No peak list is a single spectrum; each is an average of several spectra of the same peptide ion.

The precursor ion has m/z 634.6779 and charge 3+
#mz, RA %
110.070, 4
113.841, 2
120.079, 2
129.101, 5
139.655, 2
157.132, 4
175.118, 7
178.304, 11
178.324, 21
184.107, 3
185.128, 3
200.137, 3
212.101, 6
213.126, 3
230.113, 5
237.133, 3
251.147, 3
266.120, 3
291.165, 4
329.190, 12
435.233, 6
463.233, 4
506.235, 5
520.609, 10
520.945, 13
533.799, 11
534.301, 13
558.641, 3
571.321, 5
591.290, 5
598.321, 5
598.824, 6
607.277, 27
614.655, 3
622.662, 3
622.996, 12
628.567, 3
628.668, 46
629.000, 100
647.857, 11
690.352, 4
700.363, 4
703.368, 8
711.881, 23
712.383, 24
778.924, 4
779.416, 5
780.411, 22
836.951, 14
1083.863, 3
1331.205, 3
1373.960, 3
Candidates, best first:
* QTLHQVEPLREIEPGR 0.99
Molecular formula: C82H136N26O26 | Monoisotopic mass: 1901.0119 Da | Share of listed intensity explained: 71% | Cleavages seen: 10 of 15 | Protein match: Phenylacetic acid degradation protein PaaY (paaY, P77181) | Protein's organism: Escherichia coli
Fragment matches:
mz,ion
629.000,precursor-NH3+++
628.668,precursor-H2O+++
712.383,y12++ isotope
711.881,y12++
780.411,y13++
836.951,y14++
534.301,y9++ isotope
520.945,y13+++ isotope
329.190,y3+
533.799,y9++
647.857,y11++
520.609,y13+++
703.368,y12-NH3++
175.118,y1+
598.824,y10++ isotope
212.101,b2-H2O+
591.290,b5-NH3+
571.321,y5+
598.321,y10++
230.113,b2+
463.233,b4-NH3+
110.070,H immonium
690.352,b6-NH3+
700.363,y6+
251.147,LH internal
266.120,HQ internal

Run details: Sampled organism(s): Escherichia coli. Spectra were acquired by HCD fragmentation.